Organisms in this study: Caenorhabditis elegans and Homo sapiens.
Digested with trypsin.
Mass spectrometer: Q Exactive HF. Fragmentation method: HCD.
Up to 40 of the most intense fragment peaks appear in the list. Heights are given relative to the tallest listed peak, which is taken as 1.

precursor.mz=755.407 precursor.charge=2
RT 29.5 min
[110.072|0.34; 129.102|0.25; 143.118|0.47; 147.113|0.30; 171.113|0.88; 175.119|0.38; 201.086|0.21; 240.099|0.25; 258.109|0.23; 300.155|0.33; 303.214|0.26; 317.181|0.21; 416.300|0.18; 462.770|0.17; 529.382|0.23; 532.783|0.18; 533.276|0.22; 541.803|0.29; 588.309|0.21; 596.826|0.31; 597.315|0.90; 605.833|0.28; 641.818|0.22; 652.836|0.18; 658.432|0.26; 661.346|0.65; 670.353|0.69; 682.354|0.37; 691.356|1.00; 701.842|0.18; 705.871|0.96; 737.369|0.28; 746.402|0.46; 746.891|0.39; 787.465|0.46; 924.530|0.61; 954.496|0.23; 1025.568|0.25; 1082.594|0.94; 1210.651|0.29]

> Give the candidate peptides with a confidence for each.
1. VAEQGTHEELLRK (firm)

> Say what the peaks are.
[(110.072, "Imm-H"), (129.102, "y1-H2O"), (143.118, "a2"), (147.113, "y1"), (171.113, "b2"), (201.086, "internal AE"), (240.099, "internal EQ-H2O"), (258.109, "internal EQ"), (300.155, "b3"), (303.214, "y2"), (416.300, "y3"), (462.770, "y7^2"), (529.382, "y4"), (541.803, "y9^2"), (596.826, "y10-H2O^2"), (597.315, "y10-NH3^2"), (605.833, "y10^2"), (658.432, "y5"), (661.346, "y11-H2O^2"), (670.353, "y11^2"), (682.354, "b12^2"), (705.871, "y12^2"), (746.402, "precursor-H2O^2"), (746.891, "precursor-NH3^2"), (787.465, "y6"), (924.530, "y7"), (1025.568, "y8"), (1082.594, "y9"), (1210.651, "y10")]

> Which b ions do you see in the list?
b2, b3 and b12.

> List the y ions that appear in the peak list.
y1, y2, y3, y4, y5, y6, y7, y8, y9, y10, y11 and y12.

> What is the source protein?
p-GlycoProtein related (pgp-6, Q22656, Caenorhabditis elegans), residues 1231 to 1243 (not unique: other genes encoding it, 1).